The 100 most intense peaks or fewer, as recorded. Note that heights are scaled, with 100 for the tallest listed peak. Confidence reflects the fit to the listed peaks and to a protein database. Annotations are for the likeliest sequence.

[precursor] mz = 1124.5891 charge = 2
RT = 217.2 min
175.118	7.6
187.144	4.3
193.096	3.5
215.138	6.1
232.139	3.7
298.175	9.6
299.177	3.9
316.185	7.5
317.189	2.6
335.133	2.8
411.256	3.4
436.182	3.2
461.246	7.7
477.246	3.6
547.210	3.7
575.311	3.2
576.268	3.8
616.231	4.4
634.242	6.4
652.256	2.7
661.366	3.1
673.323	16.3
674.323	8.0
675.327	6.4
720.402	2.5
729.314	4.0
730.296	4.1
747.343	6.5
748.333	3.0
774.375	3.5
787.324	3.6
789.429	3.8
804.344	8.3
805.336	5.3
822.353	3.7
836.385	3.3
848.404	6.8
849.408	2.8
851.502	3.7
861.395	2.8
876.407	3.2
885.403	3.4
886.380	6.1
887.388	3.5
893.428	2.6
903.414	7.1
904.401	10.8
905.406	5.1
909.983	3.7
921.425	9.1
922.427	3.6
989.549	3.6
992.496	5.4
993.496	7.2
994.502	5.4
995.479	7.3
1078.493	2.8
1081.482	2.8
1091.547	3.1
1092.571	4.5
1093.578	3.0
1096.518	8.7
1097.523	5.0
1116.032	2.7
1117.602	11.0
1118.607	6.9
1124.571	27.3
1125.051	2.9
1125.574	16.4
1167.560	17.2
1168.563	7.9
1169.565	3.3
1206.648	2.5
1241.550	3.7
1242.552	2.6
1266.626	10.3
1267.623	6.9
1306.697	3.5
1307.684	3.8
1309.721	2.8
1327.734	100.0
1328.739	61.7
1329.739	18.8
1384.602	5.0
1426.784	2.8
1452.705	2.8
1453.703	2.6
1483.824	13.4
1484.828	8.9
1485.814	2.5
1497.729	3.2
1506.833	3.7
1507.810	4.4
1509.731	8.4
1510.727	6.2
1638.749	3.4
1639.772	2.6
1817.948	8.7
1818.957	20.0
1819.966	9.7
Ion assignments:
477.246  y4
661.366  y6
789.429  y7
989.549  y9
1117.602  y11
1327.734  y13
1426.784  y14
1483.824  y15
652.256  b5
822.353  b7
921.425  b8
1309.721  y13-H2O
547.210  b4-H2O
634.242  b5-H2O
804.344  b7-H2O
805.336  b7-NH3
903.414  b8-H2O
904.401  b8-NH3
893.428  a8
905.406  b8-NH3 13C
922.427  b8 13C
1118.607  y11 13C
1328.739  y13 13C
1329.739  y13 13C2
1484.828  y15 13C
Best match: [Carbamidomethyl]-ETYNSLGVPIGATVQAIQAMK
Probability: 0.25
Also possible: E[Carbamidomethyl]TYNSLGVPIGATVQAIQAMK, 0.10; other, 0.65

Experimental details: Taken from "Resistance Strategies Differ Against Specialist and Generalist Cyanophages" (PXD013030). The sample: organism: Synechococcus; treatment: cyanophage infection. The protease used was trypsin. The measurements used Q Exactive as the mass spectrometer and HCD for fragmentation.